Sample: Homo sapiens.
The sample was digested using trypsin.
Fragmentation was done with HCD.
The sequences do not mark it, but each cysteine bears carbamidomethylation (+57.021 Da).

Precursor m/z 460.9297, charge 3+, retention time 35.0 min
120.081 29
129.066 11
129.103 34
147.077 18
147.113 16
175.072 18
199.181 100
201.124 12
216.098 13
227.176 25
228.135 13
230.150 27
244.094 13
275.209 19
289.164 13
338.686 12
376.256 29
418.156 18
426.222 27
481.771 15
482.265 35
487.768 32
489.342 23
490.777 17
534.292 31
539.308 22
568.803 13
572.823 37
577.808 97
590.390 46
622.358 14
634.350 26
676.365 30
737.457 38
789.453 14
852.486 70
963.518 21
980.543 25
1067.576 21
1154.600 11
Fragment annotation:
imm(F) 120.08
y1-H2O 129.10
int SS-CO 147.08
y1 147.11
int SS 175.07
a2 199.18
int LS 201.12
int SQ 216.10
b2 227.18
int TK 230.15
int QN(deam) 244.09
y2 275.21
y3 376.26
int SSQN(deam) 418.16
y8-H2O^2+ 481.77
y8-NH3^2+ 482.27
y4 489.34
y8^2+ 490.78
y9^2+ 534.29
y10-H2O^2+ 568.80
y10^2+ 577.81
y5 590.39
y11^2+ 634.35
y6 737.46
y7 852.49
y8-NH3 963.52
y8 980.54
y9 1067.58
y10 1154.60
Peptide: ILSSQN(deam)FTLTKK (very high, 98%)
Elemental formula: C62H105N15O20; Theoretical neutral mass: 1379.7660 Da; Backbone bonds with an ion: 11 of 11; Protein match: Cyclin-J-like protein (CCNJL, Q8IV13); Location: 162-173; Organism: Homo sapiens; Order taken from the database: none